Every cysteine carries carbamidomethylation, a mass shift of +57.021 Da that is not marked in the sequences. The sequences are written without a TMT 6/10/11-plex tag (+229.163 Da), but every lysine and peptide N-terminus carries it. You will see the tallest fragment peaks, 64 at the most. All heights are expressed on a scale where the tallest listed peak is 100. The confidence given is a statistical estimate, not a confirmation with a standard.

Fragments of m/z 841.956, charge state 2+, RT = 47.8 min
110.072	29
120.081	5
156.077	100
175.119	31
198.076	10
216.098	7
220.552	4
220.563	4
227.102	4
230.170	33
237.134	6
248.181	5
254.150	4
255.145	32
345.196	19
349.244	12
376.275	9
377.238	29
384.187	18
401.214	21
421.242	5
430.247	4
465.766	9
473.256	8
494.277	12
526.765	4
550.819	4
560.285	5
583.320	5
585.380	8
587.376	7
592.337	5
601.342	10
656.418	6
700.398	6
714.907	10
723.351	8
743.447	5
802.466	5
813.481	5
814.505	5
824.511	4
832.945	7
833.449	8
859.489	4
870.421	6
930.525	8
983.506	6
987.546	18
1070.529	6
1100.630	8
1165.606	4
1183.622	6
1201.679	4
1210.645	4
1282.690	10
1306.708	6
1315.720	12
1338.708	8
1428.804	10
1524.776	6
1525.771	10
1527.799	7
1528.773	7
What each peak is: 120.081 (immonium F), 175.119 (y1), 230.170 (cleaved tag), 345.196 (b1), 384.187 (y3-NH3), 401.214 (y3), 473.256 (b2), 560.285 (b3), 700.398 (y6), 723.351 (b4), 813.481 (y7), 832.945 (prec-H2O²⁺), 833.449 (prec-H2O²⁺ iso1), 870.421 (b5), 983.506 (b6), 1070.529 (b7), 1165.606 (b8-H2O), 1183.622 (b8), 1210.645 (y10), 1282.690 (b9), 1338.708 (y11)
Likeliest peptide: DQSYFLSLVPER [0.99]
Theoretical neutral mass: 1681.8878 Da; Share of listed intensity explained: 32%; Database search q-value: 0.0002; Protein: tRNA-specific 2-thiouridylase MnmA (mnmA, A0ABX6NMF9); Position in protein: 188-199; Taxon: Oceanidesulfovibrio marinus

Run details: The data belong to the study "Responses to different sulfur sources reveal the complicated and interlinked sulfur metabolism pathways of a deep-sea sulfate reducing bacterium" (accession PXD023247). The biological source of the sample is Oceanidesulfovibrio marinus. Recorded for this sample: run type: fraction series; strain: CS1; material: cells. Cleavage enzyme: trypsin. The instrument in this experiment was Q Exactive Plus; ions were fragmented by HCD.